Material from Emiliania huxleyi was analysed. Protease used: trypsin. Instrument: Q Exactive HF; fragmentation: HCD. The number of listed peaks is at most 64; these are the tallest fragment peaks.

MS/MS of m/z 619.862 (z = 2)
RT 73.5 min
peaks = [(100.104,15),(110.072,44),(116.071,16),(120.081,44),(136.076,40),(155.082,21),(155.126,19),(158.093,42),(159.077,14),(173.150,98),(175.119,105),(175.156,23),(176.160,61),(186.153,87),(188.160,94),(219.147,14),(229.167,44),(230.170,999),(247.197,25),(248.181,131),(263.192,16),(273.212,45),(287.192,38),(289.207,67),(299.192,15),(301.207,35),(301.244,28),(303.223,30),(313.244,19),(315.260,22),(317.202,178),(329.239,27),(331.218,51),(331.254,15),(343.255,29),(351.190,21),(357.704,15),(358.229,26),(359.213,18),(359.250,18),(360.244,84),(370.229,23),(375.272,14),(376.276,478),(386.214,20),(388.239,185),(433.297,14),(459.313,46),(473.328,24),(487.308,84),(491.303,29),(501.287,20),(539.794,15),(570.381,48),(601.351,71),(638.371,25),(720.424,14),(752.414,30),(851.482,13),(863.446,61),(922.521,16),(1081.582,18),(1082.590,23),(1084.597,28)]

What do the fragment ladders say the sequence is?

The precursor at m/z 619.862 with charge 2+ has a neutral mass of 1237.709 Da.

y ladder (C-terminus first), start = water + proton (19.018):
y1 376.276: +357.258 = K(+229.16)
y2 491.303: +115.027 = D
y3 638.371: +147.068 = F
y4 752.414: +114.043 = N
y5 851.482: +99.068 = V
y6 922.521: +71.039 = A
From the end of the y ladder to the whole peptide (MH+): 316.20 = S with the terminal +229.16

b ladder, starting at 1.007 for a proton, read from the N-terminus:
b1 317.202: +316.195 = S with the terminal +229.16
b2 388.239: +71.037 = A
b3 487.308: +99.069 = V
b4 601.351: +114.043 = N
b6 863.446: +262.095 = a gap that may be D + F, or M + M (this step gives no order)
From the last b ion to the whole peptide (MH+ - H2O): 357.26 = K(+229.16)

The match is [TMT6plex]-SAVNFDK[TMT6plex] (calculated mass 1237.707 Da).

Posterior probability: 0.99
Peak assignments: 376.276 (y1) | 491.303 (y2) | 638.371 (y3) | 752.414 (y4) | 851.482 (y5) | 922.521 (y6) | 317.202 (b1) | 388.239 (b2) | 487.308 (b3) | 601.351 (b4) | 863.446 (b6) | 359.250 (y1-NH3) | 370.229 (b2-H2O) | 289.207 (a1) | 360.244 (a2) | 459.313 (a3) | 120.081 (imm(F)) | 230.170 (intact tag)